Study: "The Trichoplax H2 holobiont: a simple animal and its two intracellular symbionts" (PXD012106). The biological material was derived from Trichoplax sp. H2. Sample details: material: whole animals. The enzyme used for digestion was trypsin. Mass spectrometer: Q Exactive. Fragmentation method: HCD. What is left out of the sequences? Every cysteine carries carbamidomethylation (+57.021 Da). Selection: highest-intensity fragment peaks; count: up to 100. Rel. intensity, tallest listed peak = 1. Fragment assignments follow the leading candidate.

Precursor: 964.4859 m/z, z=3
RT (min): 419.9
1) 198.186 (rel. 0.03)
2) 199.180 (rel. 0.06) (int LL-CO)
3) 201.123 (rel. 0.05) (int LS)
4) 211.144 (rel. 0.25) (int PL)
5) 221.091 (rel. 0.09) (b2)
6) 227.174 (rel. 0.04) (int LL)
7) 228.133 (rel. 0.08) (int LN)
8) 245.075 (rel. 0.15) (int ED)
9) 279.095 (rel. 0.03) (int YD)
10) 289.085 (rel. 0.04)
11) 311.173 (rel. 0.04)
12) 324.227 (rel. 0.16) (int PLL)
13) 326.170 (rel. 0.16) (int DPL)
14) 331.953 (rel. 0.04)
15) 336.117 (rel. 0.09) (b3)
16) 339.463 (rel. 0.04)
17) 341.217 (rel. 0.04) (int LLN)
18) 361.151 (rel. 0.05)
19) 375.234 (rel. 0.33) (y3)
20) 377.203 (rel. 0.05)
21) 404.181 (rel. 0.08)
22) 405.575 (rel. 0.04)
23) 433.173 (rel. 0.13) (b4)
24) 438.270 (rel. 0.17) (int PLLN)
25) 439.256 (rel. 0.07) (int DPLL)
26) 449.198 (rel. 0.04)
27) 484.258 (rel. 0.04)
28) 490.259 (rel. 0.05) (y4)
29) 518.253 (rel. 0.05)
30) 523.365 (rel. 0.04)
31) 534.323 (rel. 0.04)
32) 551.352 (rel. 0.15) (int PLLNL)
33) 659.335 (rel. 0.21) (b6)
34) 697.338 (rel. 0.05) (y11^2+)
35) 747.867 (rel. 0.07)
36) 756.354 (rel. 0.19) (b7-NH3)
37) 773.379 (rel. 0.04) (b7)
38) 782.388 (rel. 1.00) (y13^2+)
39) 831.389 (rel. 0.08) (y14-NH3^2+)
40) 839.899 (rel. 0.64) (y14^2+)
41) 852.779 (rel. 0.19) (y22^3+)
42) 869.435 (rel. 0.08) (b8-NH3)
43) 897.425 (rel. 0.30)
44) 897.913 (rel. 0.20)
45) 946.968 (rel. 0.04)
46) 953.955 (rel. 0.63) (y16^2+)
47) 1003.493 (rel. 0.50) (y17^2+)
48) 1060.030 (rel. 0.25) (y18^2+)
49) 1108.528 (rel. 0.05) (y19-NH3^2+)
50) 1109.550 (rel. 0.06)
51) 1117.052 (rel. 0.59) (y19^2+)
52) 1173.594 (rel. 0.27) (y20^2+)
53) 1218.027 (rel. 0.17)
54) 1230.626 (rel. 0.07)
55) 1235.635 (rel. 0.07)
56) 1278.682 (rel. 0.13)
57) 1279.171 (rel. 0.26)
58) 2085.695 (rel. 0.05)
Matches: {"GYDPLLNLVLDN(deam)AVENLRDFEDLSR": "98%"}
PTMs: deamidation on N12; Chemical formula: C127H199N33O44; Theoretical neutral mass: 2890.4349 Da; Error: +0.3 ppm; Measured neutral mass: 2890.436 Da; Order taken from the database: G1-Y2, L10-D11, A13-V14, E15-E21, L23-R25